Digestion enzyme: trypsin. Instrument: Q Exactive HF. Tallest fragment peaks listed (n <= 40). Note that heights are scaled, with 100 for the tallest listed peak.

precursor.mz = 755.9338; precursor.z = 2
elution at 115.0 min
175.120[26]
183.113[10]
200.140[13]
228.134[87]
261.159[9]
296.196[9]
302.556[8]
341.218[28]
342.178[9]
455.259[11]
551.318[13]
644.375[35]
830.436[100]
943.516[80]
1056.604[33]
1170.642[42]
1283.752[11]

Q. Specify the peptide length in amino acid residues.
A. 14 residues long.

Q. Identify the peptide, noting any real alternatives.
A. LNLNLLGEAVLGER
ID confidence: 99%

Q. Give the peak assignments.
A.
mz,ion
175.120,y1
644.375,y6
830.436,y8
943.516,y9
1056.604,y10
1170.642,y11
1283.752,y12
228.134,b2
341.218,b3
455.259,b4
551.318,b5-17
200.140,a2
342.178,internal NLN

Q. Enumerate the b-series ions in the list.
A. b2, b3 and b4.

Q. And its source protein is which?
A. L-glutamate gamma-semialdehyde dehydrogenase (MLI01_22490, A0A4Y4BAM9, Microbacterium maritypicum), residues 142 to 155; number of other genes with the same peptide: 3.

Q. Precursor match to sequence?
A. m/z calculated: 755.9330. Resulting error: +1.0 ppm.

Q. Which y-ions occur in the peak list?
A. y1, y6, y8, y9, y10, y11 and y12.